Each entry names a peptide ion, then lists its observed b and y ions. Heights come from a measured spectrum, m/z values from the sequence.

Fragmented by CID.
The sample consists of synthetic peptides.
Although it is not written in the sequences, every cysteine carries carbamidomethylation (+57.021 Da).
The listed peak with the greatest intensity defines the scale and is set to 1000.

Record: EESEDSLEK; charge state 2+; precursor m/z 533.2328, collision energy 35
(259.09, 60) b2
(276.16, 200) y2
(389.24, 120) y3
(404.19, 480) y7++
(475.17, 30) b4
(476.27, 400) y4
(590.19, 20) b5
(591.30, 1000) y5
(720.34, 180) y6
(807.37, 400) y7
(919.35, 10) b8
(936.42, 20) y8

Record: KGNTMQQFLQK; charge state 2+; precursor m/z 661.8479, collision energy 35
(275.17, 167) y2
(388.26, 222) y3
(468.22, 111) b8++
(532.25, 722) b5
(535.32, 389) y4
(588.80, 56) b10++
(597.80, 111) y10++
(788.37, 333) b7
(791.44, 278) y6
(922.48, 278) y7
(935.44, 500) b8
(1023.53, 222) y8
(1048.52, 1000) b9
(1137.57, 111) y9
(1176.58, 778) b10
(1194.59, 1000) y10

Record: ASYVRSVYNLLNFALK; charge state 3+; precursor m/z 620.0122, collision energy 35
(260.20, 50) y2
(322.14, 10) b3
(331.23, 20) y3
(332.67, 10) b6++
(353.22, 30) y6++
(382.21, 60) b7++
(409.76, 50) y7++
(421.21, 10) b4
(463.74, 100) b8++
(466.78, 90) y8++
(478.30, 70) y4
(520.76, 250) b9++
(548.31, 190) y9++
(577.31, 920) b5
(592.35, 480) y5
(597.85, 10) y10++
(633.85, 90) b11++
(664.34, 20) b6
(690.87, 80) b12++
(705.43, 1000) y6
(719.41, 130) y12++
(763.41, 150) b7
(764.40, 130) b13++
(768.95, 220) y13++
(799.92, 220) b14++
(818.51, 180) y7
(850.48, 580) y14++
(856.46, 170) b15++
(894.00, 60) y15++
(926.47, 100) b8
(932.56, 150) y8
(1040.52, 90) b9
(1095.62, 90) y9
(1153.60, 30) b10

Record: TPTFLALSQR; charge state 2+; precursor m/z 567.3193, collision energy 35
(175.12, 30) y1
(199.11, 90) b2
(300.16, 50) b3
(303.18, 110) y2
(344.21, 90) y6++
(390.21, 570) y3
(417.75, 10) y7++
(447.22, 150) b4
(468.27, 120) y8++
(503.29, 550) y4
(516.80, 460) y9++
(574.33, 990) y5
(631.34, 150) b6
(687.41, 1000) y6
(744.43, 160) b7
(831.46, 30) b8
(834.48, 410) y7
(935.53, 370) y8
(959.52, 30) b9
(1032.58, 10) y9

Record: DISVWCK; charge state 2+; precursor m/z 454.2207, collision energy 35
(147.11, 10) y1
(229.12, 250) b2
(307.14, 20) y2
(316.15, 50) b3
(415.22, 40) b4
(493.22, 210) y3
(592.29, 80) y4
(679.32, 1000) y5
(761.33, 30) b6

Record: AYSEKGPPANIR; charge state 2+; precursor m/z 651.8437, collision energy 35
(235.11, 21) b2
(288.20, 21) y2
(322.14, 32) b3
(402.25, 32) y3
(415.71, 11) b8++
(426.76, 84) y8++
(451.18, 74) b4
(473.28, 32) y4
(491.28, 42) y9++
(508.25, 21) b10++
(534.79, 221) y10++
(564.79, 32) b11++
(570.34, 74) y5
(579.28, 84) b5
(616.33, 63) y11++
(636.30, 211) b6
(667.39, 432) y6
(724.41, 1000) y7
(733.35, 11) b7
(852.51, 137) y8
(901.44, 42) b9
(981.55, 21) y9
(1015.48, 21) b10
(1068.58, 32) y10
(1128.57, 32) b11